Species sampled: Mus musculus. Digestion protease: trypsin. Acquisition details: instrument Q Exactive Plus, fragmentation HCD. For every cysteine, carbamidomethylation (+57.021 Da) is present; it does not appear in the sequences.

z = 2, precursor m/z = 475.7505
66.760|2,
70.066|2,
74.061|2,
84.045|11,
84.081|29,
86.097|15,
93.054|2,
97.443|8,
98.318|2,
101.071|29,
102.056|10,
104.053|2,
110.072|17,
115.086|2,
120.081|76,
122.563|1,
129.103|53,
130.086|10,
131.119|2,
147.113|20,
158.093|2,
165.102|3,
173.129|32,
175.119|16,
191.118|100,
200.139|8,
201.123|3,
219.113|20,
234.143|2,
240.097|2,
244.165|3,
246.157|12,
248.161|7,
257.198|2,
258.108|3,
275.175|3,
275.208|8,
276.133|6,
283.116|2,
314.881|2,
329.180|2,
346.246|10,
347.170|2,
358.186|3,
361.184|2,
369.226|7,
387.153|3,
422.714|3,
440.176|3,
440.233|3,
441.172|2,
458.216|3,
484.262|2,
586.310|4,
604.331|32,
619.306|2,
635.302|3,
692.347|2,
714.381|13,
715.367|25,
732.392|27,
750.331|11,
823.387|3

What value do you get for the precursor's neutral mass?
With 1.00728 as the proton mass, (m/z − 1.00728) × 2 = 949.486 Da.

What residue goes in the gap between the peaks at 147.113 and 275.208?
Delta = 128.095; match: lysine (K) (residue mass 128.095).

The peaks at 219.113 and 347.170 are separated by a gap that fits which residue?
The spacing comes out at 128.057. That corresponds to glutamine (Q), residue mass 128.059.

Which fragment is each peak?
* 147.113 = y1
* 275.208 = y2
* 346.246 = y3
* 604.331 = y5
* 732.392 = y6
* 440.233 = y7^2+
* 219.113 = b2
* 347.170 = b3
* 129.103 = y1-H2O
* 130.086 = y1-NH3
* 257.198 = y2-H2O
* 714.381 = y6-H2O
* 715.367 = y6-NH3
* 358.186 = y6-NH3^2+
* 191.118 = a2
* 200.139 = int. AK
* 240.097 = int. QE-H2O
* 258.108 = int. QE
* 276.133 = int. FQ
* 329.180 = int. EAK
* 387.153 = int. QEE
* 84.045 = imm(E-H2O)
* 84.081 = imm(K-NH3)
* 101.071 = imm(Q)
* 102.056 = imm(E)
* 120.081 = imm(F)

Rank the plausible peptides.
* AFQEEAKK (0.99)